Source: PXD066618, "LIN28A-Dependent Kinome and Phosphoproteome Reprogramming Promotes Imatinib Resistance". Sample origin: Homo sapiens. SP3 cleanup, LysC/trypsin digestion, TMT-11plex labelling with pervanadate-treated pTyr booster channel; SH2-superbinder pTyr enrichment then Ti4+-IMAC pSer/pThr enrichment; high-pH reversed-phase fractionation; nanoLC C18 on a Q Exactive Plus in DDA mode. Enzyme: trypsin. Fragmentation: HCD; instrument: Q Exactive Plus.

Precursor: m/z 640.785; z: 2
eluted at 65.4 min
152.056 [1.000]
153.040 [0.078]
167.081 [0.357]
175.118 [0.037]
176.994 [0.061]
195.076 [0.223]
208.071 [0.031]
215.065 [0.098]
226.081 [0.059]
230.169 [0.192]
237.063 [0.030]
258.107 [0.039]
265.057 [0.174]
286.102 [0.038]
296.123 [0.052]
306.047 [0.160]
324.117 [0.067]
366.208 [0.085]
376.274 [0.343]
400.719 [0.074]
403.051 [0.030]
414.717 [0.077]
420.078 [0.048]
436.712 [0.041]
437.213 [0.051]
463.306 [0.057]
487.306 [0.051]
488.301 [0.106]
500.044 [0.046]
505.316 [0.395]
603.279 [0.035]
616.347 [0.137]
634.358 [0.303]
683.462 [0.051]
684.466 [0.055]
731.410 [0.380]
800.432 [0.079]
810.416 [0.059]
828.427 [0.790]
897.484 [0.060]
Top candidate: [+42.0106]-GDAPS[+79.9663]PEEK[+229.1629]
Confidence in the match: 99%
Other contenders: none in contention
PTMs: acetylation on the N-terminus, phosphorylation on S5 and a TMT 6/10/11-plex tag on K9 | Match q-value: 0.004 | Protein: Tyrosine--tRNA ligase, cytoplasmic (YARS1, P54577) | Organism: Homo sapiens | Order not shown by the fragments: G1-D2, P4-S5
Fragment matches: 215.065 is b2 | 230.169 is tag ion | 258.107 is a3 | 286.102 is b3 | 366.208 is y4++ | 376.274 is y1 | 400.719 is y5-H3PO4++ | 487.306 is y2-H2O | 505.316 is y2 | 616.347 is y3-H2O | 634.358 is y3 | 731.410 is y4 | 800.432 is y5-H3PO4 | 897.484 is y6-H3PO4